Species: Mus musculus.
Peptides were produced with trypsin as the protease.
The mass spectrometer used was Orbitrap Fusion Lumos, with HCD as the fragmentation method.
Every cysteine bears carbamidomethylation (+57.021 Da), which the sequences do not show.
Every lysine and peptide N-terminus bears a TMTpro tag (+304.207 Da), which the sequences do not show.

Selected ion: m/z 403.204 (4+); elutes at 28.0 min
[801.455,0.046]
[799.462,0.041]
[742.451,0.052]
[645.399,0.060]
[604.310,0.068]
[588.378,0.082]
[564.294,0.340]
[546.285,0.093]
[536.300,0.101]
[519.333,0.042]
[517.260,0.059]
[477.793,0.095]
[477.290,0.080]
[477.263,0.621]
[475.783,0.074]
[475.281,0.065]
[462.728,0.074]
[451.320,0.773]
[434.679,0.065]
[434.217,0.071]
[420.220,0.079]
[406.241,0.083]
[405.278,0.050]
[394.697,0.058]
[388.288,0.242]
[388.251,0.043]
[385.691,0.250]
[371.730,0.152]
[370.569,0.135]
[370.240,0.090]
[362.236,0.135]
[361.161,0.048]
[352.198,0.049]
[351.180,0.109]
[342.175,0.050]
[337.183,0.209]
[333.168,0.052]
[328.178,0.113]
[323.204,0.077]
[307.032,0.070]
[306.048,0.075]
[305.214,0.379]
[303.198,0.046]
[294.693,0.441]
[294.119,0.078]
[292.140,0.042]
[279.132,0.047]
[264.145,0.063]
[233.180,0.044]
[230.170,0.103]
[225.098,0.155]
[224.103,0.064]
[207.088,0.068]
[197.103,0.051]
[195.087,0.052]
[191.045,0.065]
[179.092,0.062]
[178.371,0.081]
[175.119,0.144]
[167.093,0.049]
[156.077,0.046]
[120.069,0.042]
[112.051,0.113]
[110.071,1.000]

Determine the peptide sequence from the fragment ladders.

Precursor m/z 403.204 at 4+ works out to 1608.787 Da neutral mass.

Here is the y series, read from the C-terminus and starting from water plus a proton (19.018):
y1 451.320: +432.302 = K(+304.21)
y2 588.378: +137.058 = H
y3 645.399: +57.021 = G
y4 742.451: +97.052 = P
Mass difference, last y ion to MH+: 867.34 = unidentified residues

b ladder as read from the N-terminus, with a proton (1.007) as the base:
b1 362.236: +361.229 = G with the terminal +304.21
b2 477.263: +115.027 = D
b3 564.294: +87.031 = S

Across the two ladders, b 564.294 to the complement of y 742.451: 304.06 = unidentified residues

These steps get as far as GDS(304.06 Da)PGHK, leaving the gaps open.

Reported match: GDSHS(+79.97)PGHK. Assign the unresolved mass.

304.06: HS(+79.97), 304.057 by calculation
Whole peptide: calculated 1608.791 Da, measured 1608.787.

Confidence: firm
Peak assignments:
mz,ion
110.07,H immonium
167.09,int(GH-CO)
195.09,int(GH)
197.10,int(SH-CO)
207.09,int(SH-H2O)
225.10,int(SH)
292.14,int(PGH)
294.69,y2²⁺
305.21,tag ion
323.20,y3²⁺
342.18,b4-H2O²⁺
351.18,b4²⁺
362.24,b1
371.73,y4²⁺
385.69,b5-H3PO4²⁺
406.24,y5-H3PO4²⁺
434.22,b6-H3PO4²⁺
434.68,b5²⁺
451.32,y1
462.73,b7-H3PO4²⁺
477.26,b2
536.30,a3
546.29,b3-H2O
564.29,b3
588.38,y2
645.40,y3
742.45,y4